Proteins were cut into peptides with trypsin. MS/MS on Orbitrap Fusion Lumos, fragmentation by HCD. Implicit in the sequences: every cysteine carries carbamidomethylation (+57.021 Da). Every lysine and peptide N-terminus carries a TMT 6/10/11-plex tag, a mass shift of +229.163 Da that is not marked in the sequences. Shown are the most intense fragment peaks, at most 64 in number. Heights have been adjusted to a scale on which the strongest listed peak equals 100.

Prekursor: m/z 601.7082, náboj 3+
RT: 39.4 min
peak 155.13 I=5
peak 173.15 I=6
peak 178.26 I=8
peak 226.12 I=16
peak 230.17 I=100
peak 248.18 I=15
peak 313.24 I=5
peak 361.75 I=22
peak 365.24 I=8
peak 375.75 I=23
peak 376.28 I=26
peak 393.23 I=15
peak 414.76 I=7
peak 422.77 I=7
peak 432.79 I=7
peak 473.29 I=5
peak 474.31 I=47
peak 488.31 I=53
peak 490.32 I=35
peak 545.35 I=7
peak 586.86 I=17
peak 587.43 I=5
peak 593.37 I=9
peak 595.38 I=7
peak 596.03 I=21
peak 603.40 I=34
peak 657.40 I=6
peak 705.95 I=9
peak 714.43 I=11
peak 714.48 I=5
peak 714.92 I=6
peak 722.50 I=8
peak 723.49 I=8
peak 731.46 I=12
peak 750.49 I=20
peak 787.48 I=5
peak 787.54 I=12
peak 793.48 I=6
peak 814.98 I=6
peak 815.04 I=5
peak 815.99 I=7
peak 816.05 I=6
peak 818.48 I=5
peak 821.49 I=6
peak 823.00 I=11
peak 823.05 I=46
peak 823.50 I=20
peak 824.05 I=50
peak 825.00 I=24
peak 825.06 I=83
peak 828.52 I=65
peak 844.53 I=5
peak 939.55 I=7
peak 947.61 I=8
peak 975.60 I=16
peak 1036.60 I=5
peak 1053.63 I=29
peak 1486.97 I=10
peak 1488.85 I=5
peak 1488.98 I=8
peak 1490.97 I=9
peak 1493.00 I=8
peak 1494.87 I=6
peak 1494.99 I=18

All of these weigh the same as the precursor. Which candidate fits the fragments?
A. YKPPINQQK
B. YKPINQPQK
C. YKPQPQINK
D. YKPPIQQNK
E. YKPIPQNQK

C: YKPQPQINK.

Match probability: 99%
Annotation: 230.17: intact tag | 365.24: a1 | 375.75: b2++ | 376.28: y1 | 393.23: b1 | 414.76: y5++ | 473.29: y2-NH3 | 488.31: b4++ | 490.32: y2 | 596.03: parent-NH3+++ | 603.40: y3 | 657.40: b7++ | 705.95: y8++ | 714.43: b8++ | 722.50: a2 | 731.46: y4 | 750.49: b2 | 828.52: y5 | 939.55: y6-NH3 | 947.61: a4 | 975.60: b4 | 1036.60: y7-NH3 | 1053.63: y7